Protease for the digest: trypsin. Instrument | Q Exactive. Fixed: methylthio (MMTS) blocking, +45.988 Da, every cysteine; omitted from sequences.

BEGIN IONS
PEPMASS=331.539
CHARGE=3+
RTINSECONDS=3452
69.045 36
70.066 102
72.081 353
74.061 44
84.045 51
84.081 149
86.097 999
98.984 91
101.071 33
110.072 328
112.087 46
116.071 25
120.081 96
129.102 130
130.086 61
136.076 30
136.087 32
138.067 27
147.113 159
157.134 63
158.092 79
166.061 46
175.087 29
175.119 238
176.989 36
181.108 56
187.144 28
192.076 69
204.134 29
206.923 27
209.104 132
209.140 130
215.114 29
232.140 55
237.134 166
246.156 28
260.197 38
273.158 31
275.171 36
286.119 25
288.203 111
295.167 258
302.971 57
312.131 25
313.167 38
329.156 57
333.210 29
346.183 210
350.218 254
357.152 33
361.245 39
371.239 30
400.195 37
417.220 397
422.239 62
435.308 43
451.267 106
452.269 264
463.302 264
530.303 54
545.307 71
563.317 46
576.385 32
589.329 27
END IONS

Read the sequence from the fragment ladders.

The neutral mass is 991.595 Da for the 3+ precursor at m/z 331.539.

Reading the y ions from the C-terminus, with water plus a proton (19.018) as the start:
y1 175.119: +156.101 = R
y2 232.140: +57.021 = G
y3 346.183: +114.043 = N
y4 417.220: +71.037 = A
y5 530.303: +113.083 = L/I
From the last y ion to the whole peptide (MH+): 462.30 = residues left unassigned

b-ion ladder, read starting at the N-terminus, from a single proton (1.007):
b2 237.134: +236.127 = a gap (could be H + V, in either order)
b3 350.218: +113.084 = L/I
b4 463.302: +113.084 = L/I
b5 576.385: +113.083 = L/I

Sequence with mass gaps: [gap 236.127]LLLANGR. Each L may be isoleucine.

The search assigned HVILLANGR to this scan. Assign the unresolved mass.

- HV: calculated 236.127, observed 236.127
Whole peptide: calculated 991.593 Da, measured 991.595.

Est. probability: 99%
Fragment ions: 72.081 -> imm(V), 86.097 -> imm(L/I), 110.072 -> imm(H), 112.087 -> imm(R-NH3), 158.092 -> y1-NH3, 175.119 -> y1, 209.140 -> a2, 215.114 -> y2-NH3, 232.140 -> y2, 237.134 -> b2, 329.156 -> y3-NH3, 346.183 -> y3, 350.218 -> b3, 400.195 -> y4-NH3, 417.220 -> y4, 435.308 -> a4, 463.302 -> b4, 530.303 -> y5, 576.385 -> b5